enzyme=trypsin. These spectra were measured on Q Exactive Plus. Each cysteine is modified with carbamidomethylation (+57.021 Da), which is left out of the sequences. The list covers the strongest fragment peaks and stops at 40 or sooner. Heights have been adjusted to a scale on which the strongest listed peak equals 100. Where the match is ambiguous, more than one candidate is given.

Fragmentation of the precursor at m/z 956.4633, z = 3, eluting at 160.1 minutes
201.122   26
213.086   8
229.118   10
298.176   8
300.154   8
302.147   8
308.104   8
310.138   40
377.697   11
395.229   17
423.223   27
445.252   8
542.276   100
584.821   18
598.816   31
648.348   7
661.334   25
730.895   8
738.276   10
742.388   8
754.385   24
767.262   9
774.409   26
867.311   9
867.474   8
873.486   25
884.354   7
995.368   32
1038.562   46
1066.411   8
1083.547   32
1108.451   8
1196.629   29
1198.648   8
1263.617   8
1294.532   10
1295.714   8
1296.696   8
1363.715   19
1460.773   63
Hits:
- EVFCSDEQLADIPPDIPPHITDIVF, 90%
Chemical formula: C130H195N29O42S
Monoisotopic mass: 2866.3735 Da
Precursor error: -1.9 ppm
Observed mass: 2866.368 Da
Residues the ladder does not order: E1-V2, F3-D6, A10-D11, P14-I16, P17-F25
Assignments:
201.122   26 a2
213.086   8 ?
229.118   10 b2
298.176   8 ?
300.154   8 int LAD
302.147   8 ?
308.104   8 ?
310.138   40 int PPD
377.697   11 ?
395.229   17 ?
423.223   27 int DIPP
445.252   8 int IPPH
542.276   100 ?
584.821   18 ?
598.816   31 ?
648.348   7 ?
661.334   25 int PPHITD
730.895   8 y13++
738.276   10 b6
742.388   8 ?
754.385   24 ?
767.262   9 ?
774.409   26 ?
867.311   9 b7
867.474   8 ?
873.486   25 ?
884.354   7 ?
995.368   32 b8
1038.562   46 y9
1066.411   8 ?
1083.547   32 ?
1108.451   8 b9
1196.629   29 ?
1198.648   8 ?
1263.617   8 ?
1294.532   10 b11
1295.714   8 ?
1296.696   8 ?
1363.715   19 y12
1460.773   63 y13